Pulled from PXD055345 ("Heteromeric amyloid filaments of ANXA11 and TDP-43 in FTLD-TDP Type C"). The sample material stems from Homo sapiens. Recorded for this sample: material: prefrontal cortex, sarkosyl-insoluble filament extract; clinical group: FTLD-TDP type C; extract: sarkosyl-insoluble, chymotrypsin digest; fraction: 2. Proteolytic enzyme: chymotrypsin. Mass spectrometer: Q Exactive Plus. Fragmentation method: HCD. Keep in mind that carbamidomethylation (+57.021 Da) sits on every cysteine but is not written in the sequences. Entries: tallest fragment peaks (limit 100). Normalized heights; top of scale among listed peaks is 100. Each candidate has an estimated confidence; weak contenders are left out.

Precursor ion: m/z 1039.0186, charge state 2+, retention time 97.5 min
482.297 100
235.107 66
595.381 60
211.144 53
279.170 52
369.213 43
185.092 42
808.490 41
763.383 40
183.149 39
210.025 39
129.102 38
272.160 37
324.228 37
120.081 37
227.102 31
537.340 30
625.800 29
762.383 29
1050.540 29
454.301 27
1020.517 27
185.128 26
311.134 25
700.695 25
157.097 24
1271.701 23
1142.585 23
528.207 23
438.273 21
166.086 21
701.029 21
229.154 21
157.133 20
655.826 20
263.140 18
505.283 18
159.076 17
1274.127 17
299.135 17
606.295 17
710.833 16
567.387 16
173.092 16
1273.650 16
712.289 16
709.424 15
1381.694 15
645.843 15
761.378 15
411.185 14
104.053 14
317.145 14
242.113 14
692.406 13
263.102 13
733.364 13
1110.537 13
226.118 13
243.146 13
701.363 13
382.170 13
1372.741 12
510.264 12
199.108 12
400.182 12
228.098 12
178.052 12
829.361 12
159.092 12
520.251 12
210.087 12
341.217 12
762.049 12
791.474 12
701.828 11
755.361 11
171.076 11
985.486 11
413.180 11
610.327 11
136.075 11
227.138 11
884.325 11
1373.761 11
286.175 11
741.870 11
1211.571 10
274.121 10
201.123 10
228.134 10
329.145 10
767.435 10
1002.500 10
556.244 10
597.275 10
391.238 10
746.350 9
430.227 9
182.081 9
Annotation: Imm-F 120.081 | b2 159.076 | y1 166.086 | b3 272.160 | y2 279.170 | int TAL 286.175 | int ATGS 317.145 | int IPI 324.228 | a4 341.217 | b4 369.213 | int PIIN 438.273 | a5 454.301 | b5 482.297 | int PIINV 537.340 | a6 567.387 | b6 595.381 | b7 709.424 | b8 808.490 | b13 1381.694
Possible peptides:
#1 TGIPIINVNNNCATGSTALF 0.99
Modifications: only the fixed ones | Chemical formula: C89H145N25O30S | Monoisotopic mass: 2076.0310 Da | Bonds covered: 10 of 19 | From protein: Sterol carrier protein 2 (SCP2, P22307) | Protein positions: 83-102 | Organism: Homo sapiens | Order taken from the database: T1-G2, N9-A13, T14-A18